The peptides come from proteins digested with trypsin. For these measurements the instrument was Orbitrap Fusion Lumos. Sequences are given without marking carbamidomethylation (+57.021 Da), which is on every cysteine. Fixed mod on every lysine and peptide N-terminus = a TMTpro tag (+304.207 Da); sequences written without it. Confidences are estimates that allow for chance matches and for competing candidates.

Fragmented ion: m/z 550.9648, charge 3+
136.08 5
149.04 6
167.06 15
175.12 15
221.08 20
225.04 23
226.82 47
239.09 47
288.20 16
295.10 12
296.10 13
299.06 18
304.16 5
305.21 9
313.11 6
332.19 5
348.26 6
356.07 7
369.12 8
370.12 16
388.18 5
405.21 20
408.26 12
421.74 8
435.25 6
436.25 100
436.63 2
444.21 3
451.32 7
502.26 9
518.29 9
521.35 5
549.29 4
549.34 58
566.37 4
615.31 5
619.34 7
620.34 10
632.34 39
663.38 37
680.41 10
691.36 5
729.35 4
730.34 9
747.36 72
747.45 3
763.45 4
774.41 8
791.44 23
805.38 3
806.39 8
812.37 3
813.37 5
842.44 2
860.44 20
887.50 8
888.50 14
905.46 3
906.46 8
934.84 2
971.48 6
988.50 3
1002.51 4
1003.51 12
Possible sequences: {"MLNQLDNLTER": "99%"}
Formula: C63[13C]7H120N18[15N]2O23S | Monoisotopic mass: 1649.8731 Da | Precursor error: -0.3 ppm | Share of listed intensity explained: 55% | Backbone bonds with an ion: 10 of 10 | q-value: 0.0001 | Neutral mass: 1649.873 Da | Order not shown by the fragments: none
Annotated peaks: 436.25: b1; 747.36: y6; 549.34: b2; 632.34: y5; 663.38: b3; 791.44: b4; 405.21: y3; 860.44: y7; 175.12: y1; 408.26: a1; 305.21: cleaved tag; 518.29: y4; 730.34: y6-17; 887.50: b5-17; 774.41: b4-17; 971.48: y8-17; 615.31: y5-17; 304.16: y2; 521.35: a2; 388.18: y3-17; 1002.51: b6-17; 729.35: y6-18; 763.45: a4; 988.50: y8; 444.21: int. DNLT; 842.44: y7-18